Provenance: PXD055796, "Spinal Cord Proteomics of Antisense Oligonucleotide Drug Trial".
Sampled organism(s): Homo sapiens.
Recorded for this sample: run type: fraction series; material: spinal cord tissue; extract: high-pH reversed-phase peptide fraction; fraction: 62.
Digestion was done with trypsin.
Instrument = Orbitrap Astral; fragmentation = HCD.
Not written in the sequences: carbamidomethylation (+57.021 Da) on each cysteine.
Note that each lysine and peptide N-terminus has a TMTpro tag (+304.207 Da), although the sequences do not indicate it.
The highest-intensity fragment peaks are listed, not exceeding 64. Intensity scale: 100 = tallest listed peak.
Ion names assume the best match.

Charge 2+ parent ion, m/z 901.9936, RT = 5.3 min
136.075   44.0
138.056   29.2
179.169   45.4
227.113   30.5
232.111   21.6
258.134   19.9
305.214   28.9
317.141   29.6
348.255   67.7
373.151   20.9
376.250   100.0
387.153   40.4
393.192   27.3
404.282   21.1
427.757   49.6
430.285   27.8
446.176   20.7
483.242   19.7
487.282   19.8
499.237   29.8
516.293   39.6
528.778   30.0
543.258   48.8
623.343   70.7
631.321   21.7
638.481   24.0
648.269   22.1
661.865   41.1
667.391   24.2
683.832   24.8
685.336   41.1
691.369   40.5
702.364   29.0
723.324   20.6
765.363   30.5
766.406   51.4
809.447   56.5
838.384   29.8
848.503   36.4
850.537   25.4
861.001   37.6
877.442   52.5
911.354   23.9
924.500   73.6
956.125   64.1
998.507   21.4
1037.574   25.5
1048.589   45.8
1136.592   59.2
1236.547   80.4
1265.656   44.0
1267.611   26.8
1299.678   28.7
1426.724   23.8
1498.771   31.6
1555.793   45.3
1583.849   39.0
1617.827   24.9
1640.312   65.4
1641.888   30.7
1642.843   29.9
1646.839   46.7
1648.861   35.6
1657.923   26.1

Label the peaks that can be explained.
y3+ = 667.391 | y5+ = 924.500 | y6+ = 1037.574 | b1+ = 376.250 | b5+ = 766.406 | b8+ = 1136.592 | b9+ = 1265.656 | a1+ = 348.255 | whole tag = 305.214

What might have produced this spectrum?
{"AGGFEIQEESK": "95%"}

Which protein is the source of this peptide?
Protein mono-ADP-ribosyltransferase PARP9 (PARP9, Q8IXQ6), residues 156 to 166.

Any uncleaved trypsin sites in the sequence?
It has none.